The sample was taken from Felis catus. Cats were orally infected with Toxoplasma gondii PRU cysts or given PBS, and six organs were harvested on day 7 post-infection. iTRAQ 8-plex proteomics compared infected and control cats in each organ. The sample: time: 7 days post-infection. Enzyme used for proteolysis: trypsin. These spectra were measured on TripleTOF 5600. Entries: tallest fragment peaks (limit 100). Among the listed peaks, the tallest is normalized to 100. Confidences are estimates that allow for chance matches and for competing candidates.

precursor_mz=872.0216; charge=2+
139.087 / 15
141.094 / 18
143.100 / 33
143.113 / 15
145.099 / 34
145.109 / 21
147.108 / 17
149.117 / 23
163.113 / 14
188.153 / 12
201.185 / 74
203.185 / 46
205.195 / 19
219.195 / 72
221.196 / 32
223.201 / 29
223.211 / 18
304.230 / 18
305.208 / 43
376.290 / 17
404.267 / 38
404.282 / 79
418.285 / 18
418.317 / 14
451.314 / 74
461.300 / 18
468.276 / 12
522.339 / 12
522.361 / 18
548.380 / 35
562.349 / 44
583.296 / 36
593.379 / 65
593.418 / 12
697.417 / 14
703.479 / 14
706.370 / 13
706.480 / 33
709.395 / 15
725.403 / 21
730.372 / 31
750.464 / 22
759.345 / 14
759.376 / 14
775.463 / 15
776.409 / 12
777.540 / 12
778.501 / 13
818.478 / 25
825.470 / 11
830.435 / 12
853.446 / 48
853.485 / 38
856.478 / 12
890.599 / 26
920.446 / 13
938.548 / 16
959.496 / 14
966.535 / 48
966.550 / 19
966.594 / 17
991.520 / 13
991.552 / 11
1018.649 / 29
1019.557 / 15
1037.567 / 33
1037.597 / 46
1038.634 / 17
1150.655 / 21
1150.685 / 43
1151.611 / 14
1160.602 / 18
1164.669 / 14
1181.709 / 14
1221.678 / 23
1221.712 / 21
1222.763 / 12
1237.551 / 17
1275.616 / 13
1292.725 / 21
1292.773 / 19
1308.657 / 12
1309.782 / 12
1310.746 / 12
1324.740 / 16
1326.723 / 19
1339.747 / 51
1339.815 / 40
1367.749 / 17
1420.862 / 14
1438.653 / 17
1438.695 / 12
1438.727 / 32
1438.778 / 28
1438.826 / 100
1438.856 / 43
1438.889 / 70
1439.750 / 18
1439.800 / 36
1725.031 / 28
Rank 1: (+304.21)-VGTYQLAIAAK(+304.21)
ID confidence: strong, 90%
Could also be: none found
Modified residues: an iTRAQ 8-plex tag on the N-terminus and an iTRAQ 8-plex tag on K11; Cleavages seen: 10 of 10; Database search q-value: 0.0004; Protein's organism: Felis catus; Precursor neutral mass: 1742.029 Da; Order taken from the database: none
Peak labels: y1+ = 451.314, y2+ = 522.361, y4+ = 706.480, y6+ = 890.599, y7+ = 1018.649, y8+ = 1181.709, y10+ = 1339.815, b1+ = 404.282, b2+ = 461.300, b3+ = 562.349, b4+ = 725.403, b5+ = 853.485, b6+ = 966.550, b7+ = 1037.597, b8+ = 1150.685, b9+ = 1221.712, b10+ = 1292.773, a1+ = 376.290, a4+ = 697.417